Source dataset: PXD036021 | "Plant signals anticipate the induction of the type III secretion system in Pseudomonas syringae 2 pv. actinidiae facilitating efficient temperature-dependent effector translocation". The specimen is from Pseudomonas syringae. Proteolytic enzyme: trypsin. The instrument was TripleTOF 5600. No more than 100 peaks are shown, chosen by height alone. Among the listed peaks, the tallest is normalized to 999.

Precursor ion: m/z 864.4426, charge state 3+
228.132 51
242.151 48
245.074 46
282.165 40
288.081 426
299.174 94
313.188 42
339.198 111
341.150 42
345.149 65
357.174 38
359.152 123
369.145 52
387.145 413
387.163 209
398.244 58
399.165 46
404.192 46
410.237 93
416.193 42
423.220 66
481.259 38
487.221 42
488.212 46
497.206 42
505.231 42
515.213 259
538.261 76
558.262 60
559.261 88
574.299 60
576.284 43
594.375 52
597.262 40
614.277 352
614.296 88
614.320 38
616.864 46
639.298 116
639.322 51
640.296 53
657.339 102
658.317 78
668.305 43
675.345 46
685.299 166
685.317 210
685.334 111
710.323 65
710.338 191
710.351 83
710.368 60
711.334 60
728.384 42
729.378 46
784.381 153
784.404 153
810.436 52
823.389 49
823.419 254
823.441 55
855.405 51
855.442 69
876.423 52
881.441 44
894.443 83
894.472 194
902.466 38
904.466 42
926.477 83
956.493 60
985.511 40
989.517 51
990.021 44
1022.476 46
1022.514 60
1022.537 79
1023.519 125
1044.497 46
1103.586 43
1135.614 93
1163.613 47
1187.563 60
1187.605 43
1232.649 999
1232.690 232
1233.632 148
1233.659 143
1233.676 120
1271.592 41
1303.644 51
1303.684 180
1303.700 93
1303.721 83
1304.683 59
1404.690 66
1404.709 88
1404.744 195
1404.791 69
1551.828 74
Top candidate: unassigned
Precursor neutral mass: 2590.306 Da